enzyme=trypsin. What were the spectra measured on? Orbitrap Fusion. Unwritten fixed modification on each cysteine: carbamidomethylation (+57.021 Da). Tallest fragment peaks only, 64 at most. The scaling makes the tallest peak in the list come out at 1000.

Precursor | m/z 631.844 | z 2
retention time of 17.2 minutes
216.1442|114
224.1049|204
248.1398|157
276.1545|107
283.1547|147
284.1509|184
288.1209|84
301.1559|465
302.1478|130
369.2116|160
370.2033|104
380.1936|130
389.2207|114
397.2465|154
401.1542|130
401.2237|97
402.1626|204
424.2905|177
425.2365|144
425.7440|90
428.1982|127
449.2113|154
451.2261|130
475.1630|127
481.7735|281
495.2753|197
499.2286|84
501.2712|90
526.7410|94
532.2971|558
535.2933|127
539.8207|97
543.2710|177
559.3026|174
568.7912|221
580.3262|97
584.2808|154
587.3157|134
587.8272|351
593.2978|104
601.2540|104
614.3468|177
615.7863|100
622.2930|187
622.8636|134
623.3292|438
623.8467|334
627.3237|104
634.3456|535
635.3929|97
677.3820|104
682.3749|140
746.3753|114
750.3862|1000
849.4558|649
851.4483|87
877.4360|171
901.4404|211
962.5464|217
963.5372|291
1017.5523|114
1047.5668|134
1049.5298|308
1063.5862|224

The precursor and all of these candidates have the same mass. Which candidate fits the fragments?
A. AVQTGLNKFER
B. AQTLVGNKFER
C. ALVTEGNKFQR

Choice B (AQTLVGNKFER). Ion types: b and y; matched: 1 for A, 8 for B and 0 for C.

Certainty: high
Matched peaks: 425.2365: y7²⁺; 451.2261: y3; 481.7735: y8²⁺; 532.2971: y9²⁺; 587.3157: y10-H2O²⁺; 623.3292: precursor-NH3²⁺; 750.3862: y6; 849.4558: y7; 962.5464: y8; 1063.5862: y9